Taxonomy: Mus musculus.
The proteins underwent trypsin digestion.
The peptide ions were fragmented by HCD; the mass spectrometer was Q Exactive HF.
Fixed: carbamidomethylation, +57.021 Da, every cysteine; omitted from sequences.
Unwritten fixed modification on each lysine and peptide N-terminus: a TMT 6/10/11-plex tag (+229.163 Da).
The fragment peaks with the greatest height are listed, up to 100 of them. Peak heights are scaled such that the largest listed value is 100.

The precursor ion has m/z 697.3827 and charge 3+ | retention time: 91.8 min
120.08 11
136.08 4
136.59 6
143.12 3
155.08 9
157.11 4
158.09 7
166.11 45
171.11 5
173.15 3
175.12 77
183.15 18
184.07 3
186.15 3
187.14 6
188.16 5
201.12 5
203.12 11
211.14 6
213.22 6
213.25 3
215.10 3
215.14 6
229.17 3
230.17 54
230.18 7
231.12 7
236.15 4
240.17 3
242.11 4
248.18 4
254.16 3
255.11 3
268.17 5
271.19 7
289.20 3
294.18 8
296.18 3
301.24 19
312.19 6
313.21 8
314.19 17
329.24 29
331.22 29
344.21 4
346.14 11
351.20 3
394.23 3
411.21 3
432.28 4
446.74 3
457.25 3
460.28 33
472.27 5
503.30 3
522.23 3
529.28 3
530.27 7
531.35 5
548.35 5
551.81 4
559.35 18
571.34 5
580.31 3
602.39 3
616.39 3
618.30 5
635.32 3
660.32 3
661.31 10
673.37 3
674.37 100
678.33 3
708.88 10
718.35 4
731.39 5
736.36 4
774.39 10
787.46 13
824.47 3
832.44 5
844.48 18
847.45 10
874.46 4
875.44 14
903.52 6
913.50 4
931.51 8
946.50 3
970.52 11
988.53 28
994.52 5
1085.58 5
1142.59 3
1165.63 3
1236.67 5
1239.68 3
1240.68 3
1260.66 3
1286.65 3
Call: VMVDLGSGPLTLMTDRR - confident, 99%
Modifications: only the fixed ones
Elemental formula: C86[13C]4H157N24[15N]O27S2
Calculated monoisotopic mass: 2089.1227 Da
Error: +1.7 ppm
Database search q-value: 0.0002
Protein match: Laminin subunit alpha-1 (Lama1, P19137)
Protein positions: 2372-2388
Precursor neutral mass: 2089.126 Da
Matched peaks: b4 at 674.37, y1 at 175.12, cleaved tag at 230.17, y2^2 at 166.11, b2 at 460.28, b1 at 329.24, y2 at 331.22, b8 at 988.53, a1 at 301.24, b3 at 559.35, b6 at 844.48, int(PL-CO) at 183.15, y2-NH3 at 314.19, y7-NH3 at 875.44, b5 at 787.46, int(MVD) at 346.14, int(MV-CO) at 203.12, b8-H2O at 970.52, y5-NH3 at 661.31, y13^2 at 708.88, y6-NH3 at 774.39, int(GP) at 155.08, b7 at 931.51, int(PLT-H2O) at 294.18, y2-H2O at 313.21, y4-NH3 at 530.27, int(MV) at 231.12, y1-NH3 at 158.09, int(LT-CO) at 187.14, int(PL) at 211.14, a7 at 903.52, int(PLT) at 312.19, int(LT) at 215.14, a3 at 531.35, b9 at 1085.58, int(LG) at 171.11, int(GPL) at 268.17, b7-H2O at 913.50, a2 at 432.28, y1-H2O at 157.11, y7-H2O at 874.46, int(SGP) at 242.11, y9^2 at 551.81, y12-NH3 at 1286.65, int(LG-CO) at 143.12, y10-NH3 at 1142.59, int(VD) at 215.10, y4-H2O at 529.28, y10^2 at 580.31, y5-H2O at 660.32, y7^2 at 446.74, y5 at 678.33